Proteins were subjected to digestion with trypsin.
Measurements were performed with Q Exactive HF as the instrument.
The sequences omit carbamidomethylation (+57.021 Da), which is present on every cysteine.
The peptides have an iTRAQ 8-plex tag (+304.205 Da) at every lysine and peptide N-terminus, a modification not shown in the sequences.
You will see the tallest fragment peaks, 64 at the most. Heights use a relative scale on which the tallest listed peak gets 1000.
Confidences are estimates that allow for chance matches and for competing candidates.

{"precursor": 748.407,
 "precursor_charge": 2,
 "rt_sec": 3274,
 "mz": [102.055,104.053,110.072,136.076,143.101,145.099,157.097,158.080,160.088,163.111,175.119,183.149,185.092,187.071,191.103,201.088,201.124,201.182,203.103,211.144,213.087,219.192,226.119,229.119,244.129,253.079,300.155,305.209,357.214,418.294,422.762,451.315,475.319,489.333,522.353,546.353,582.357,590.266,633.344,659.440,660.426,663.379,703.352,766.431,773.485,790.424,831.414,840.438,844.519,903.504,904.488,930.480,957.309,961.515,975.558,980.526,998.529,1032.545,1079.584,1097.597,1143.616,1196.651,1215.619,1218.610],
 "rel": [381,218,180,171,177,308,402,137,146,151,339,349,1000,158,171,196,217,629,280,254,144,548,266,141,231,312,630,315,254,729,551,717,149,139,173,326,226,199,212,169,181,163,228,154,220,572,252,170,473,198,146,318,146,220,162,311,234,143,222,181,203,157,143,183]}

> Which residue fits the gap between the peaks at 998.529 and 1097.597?
A gap of 99.068 fits valine (V), residue mass 99.068.

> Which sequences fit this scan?
- IMNTFSVVPSP, probability 99%

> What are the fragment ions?
203.103 y2
300.155 y3
418.294 b1
663.379 b3
998.529 b6
1097.597 b7
185.092 y2-18
980.526 b6-18
1079.584 b7-18
104.053 imm M